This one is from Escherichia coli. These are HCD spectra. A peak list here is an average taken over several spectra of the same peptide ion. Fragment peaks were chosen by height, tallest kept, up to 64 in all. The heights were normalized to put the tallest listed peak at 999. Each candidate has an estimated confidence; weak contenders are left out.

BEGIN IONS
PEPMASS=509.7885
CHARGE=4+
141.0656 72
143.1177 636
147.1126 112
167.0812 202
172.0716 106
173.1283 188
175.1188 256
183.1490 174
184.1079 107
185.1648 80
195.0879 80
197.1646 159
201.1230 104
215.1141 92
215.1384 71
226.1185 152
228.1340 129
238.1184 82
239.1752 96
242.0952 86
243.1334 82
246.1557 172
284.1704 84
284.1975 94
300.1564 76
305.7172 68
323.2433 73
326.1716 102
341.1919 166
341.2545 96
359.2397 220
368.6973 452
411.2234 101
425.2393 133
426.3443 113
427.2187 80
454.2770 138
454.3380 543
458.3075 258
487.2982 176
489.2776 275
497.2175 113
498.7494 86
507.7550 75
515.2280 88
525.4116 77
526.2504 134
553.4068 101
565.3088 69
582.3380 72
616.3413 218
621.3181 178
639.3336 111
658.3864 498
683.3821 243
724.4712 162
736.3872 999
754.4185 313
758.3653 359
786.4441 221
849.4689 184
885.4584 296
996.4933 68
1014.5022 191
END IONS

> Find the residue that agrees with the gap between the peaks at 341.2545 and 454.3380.
Gap 113.0835: leucine or isoleucine (L/I), residue mass 113.0841.

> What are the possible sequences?
KIVIVGGGAGGLEMATQLGHK (almost certain)

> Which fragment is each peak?
y1 at 147.1126, GGG internal at 172.0716, GH internal at 195.0879, LE-CO internal at 215.1384, GGL internal at 228.1340, LE internal at 243.1334, y2 at 284.1704, GLE internal at 300.1564, b6 2+ at 305.7172, b3-H2O at 323.2433, y3 at 341.1919, b3 at 341.2545, a4 at 426.3443, y4 at 454.2770, b4 at 454.3380, y9-H2O 2+ at 498.7494, y9 2+ at 507.7550, a5 at 525.4116, b5 at 553.4068, y5-NH3 at 565.3088, y5 at 582.3380, y12 2+ at 621.3181, y6 at 683.3821, b8 at 724.4712, y7 at 754.4185, y8 at 885.4584, y9-H2O at 996.4933, y9 at 1014.5022

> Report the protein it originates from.
Type II NADH:quinone oxidoreductase (ndh, P00393), residues 7 to 27.

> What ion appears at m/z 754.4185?
Peak m/z 754.4185 -> y7: the last 7 residues (ATQLGHK), charge 1+.

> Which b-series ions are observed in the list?
b3, b4, b5, b6 and b8.

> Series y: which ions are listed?
y1, y2, y3, y4, y5, y6, y7, y8, y9 and y12.